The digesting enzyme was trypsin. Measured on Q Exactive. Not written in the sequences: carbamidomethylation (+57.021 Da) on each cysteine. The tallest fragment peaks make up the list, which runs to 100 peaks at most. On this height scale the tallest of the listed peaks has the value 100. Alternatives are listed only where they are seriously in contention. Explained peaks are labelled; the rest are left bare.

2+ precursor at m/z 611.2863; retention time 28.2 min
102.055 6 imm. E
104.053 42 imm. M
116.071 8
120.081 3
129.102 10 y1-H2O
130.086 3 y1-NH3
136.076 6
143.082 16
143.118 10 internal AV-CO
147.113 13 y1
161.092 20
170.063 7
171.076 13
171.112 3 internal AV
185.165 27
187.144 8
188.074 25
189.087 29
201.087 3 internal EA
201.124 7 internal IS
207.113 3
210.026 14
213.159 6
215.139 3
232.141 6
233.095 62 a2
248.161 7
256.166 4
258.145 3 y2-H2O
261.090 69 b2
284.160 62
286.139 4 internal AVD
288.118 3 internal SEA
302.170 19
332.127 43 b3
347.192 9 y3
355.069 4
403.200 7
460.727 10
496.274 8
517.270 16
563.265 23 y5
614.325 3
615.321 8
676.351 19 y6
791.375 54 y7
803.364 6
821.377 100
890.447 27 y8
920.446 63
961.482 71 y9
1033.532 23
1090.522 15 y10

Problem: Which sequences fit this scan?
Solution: MEAVDISEAEK
Match confidence: 0.99
Alternative assignments: nothing close

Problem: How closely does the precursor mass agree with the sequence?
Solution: m/z calculated: 611.2870. Resulting error: -1.2 ppm.

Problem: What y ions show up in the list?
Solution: y1, y3, y5, y6, y7, y8, y9 and y10.